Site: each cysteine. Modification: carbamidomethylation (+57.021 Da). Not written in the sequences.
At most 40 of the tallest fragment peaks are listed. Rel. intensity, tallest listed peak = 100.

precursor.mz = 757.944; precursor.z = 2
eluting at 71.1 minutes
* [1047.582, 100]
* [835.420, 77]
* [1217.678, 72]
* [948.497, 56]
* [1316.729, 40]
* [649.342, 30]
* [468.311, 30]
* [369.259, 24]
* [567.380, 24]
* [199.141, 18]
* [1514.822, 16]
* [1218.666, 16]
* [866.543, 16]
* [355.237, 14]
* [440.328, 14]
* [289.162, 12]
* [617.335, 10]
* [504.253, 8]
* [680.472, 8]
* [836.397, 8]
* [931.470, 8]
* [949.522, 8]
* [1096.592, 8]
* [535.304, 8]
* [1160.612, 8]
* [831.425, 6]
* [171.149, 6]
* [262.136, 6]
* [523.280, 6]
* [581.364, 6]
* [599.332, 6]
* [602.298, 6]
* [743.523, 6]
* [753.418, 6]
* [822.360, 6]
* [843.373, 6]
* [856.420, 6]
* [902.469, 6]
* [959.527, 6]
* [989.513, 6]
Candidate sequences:
1. VVVGIVLWNVFNR - firm
Modifications: none
Molecular formula: C73H115N19O16
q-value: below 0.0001
Observed mass: 1513.873 Da
Residues whose order the peaks leave open: V10-F11, N12-R13
Ions assigned:
* [1047.582, 100] y8
* [835.420, 77] y6
* [1217.678, 72] y10
* [948.497, 56] y7
* [1316.729, 40] y11
* [649.342, 30] y5
* [468.311, 30] b5
* [369.259, 24] unassigned
* [567.380, 24] b6
* [199.141, 18] b2
* [1514.822, 16] unassigned
* [1218.666, 16] unassigned
* [866.543, 16] b8
* [355.237, 14] b4
* [440.328, 14] unassigned
* [289.162, 12] y2
* [617.335, 10] unassigned
* [504.253, 8] unassigned
* [680.472, 8] b7
* [836.397, 8] unassigned
* [931.470, 8] y7-NH3
* [949.522, 8] unassigned
* [1096.592, 8] unassigned
* [535.304, 8] y4
* [1160.612, 8] unassigned
* [831.425, 6] unassigned
* [171.149, 6] a2
* [262.136, 6] unassigned
* [523.280, 6] unassigned
* [581.364, 6] unassigned
* [599.332, 6] unassigned
* [602.298, 6] unassigned
* [743.523, 6] unassigned
* [753.418, 6] unassigned
* [822.360, 6] unassigned
* [843.373, 6] unassigned
* [856.420, 6] unassigned
* [902.469, 6] unassigned
* [959.527, 6] unassigned
* [989.513, 6] unassigned

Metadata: Peptides were produced with trypsin as the protease.